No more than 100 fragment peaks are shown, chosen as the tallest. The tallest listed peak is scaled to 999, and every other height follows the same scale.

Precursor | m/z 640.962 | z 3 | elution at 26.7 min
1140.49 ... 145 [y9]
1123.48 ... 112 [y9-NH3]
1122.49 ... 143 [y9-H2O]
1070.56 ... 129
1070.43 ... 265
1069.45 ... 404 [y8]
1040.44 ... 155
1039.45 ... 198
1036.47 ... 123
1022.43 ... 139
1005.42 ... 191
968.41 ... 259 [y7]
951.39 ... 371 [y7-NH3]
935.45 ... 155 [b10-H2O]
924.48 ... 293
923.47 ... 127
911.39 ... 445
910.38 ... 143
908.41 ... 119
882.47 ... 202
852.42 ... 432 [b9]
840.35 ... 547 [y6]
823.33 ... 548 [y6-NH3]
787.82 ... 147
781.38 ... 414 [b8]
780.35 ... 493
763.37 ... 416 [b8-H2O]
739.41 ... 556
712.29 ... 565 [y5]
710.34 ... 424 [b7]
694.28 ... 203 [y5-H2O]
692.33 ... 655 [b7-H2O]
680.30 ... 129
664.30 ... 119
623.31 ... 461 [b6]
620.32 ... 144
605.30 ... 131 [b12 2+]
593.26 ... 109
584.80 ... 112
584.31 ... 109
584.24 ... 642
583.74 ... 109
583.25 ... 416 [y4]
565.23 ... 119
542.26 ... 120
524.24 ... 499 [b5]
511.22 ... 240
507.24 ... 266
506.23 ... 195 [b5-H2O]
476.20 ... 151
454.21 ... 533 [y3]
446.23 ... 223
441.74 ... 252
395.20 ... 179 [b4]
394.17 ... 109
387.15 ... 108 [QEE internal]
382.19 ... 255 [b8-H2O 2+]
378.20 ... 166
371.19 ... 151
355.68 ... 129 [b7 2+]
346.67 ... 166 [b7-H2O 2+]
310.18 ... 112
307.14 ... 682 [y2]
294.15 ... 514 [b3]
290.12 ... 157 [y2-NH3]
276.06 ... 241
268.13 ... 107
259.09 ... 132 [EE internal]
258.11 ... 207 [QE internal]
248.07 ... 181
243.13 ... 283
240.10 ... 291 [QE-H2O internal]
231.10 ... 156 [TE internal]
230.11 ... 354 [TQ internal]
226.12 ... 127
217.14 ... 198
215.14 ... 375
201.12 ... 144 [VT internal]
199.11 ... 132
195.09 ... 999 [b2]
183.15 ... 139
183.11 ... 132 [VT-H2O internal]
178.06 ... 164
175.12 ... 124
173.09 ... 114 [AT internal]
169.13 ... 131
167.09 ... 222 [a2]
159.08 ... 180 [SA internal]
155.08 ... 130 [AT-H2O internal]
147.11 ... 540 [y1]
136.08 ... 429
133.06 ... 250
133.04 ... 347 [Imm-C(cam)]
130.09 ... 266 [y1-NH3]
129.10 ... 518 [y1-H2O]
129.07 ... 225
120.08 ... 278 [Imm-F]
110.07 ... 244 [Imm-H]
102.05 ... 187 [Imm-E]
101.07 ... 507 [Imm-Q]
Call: GHVTEVSAATQQEEFC(cam)K
Conf.: very strong, 99%
Elemental formula: C80H125N23O30S
Calculated mass: 1919.8683 Da
Intensity explained: 61%
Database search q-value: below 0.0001
Order not fixed by the main ion series: G1-H2

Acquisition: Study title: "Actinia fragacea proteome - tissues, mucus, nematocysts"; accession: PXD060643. The sample derives from Actinia fragacea. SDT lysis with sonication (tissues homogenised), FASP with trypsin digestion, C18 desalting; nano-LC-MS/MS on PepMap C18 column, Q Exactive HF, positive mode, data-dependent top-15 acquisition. Experimental condition: material: nematocysts; extract: SDT buffer protein extract, trypsin digest. Digestion protease: trypsin. Mass spectrometer used: Q Exactive HF.